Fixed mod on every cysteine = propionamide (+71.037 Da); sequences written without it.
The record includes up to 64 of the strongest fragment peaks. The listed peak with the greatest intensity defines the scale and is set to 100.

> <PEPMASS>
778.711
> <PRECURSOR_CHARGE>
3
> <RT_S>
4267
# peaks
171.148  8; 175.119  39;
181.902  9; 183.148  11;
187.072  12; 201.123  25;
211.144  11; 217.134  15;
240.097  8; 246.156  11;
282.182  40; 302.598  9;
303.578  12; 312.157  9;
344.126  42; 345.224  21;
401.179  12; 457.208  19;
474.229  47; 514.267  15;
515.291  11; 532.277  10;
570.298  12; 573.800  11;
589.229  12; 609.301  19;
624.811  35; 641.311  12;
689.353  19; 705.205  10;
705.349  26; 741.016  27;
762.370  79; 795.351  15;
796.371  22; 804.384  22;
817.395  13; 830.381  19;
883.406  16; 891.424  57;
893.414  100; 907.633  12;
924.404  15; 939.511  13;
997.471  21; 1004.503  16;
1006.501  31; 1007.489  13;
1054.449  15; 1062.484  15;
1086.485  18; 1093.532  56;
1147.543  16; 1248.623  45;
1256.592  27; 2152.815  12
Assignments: {"y1": 175.119, "a2": 183.148, "b2": 211.144, "int(PMD)": 344.126, "b4": 457.208, "y4": 474.229, "b5": 570.298, "y11^2": 624.811, "y6": 689.353, "y19^3": 741.016, "y7": 804.384, "y14^2": 817.395, "b7": 830.381, "y8": 891.424, "y9": 1004.503, "y18^2": 1062.484, "b9": 1086.485, "y11": 1248.623}
Leading candidate: IPMDIMEQQPFLSDSKPSDR, secure
Mods: none | Matched intensity: 37% | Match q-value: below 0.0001 | Protein match: Electrogenic sodium bicarbonate cotransporter 1 (SLC4A4, Q9GL77) | Protein's organism: Bos taurus | Order not fixed by the main ion series: M3-D4, P10-F11, S15-K16, P17-D19
Probable co-eluting peptide: ISVYSIMGGSTDGLR [z=2] - b2 201.123, y3 345.224, y7 705.349, y8 762.370, y9 893.414, y10 1006.501, y11 1093.532, y12 1256.592

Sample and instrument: This one is from Bos taurus. Sample conditions: strain: German Holstein; material: kidney cortex and medulla; medium: total mixed ration, 15% crude protein. The protease used was trypsin. MS instrument: Q Exactive HF.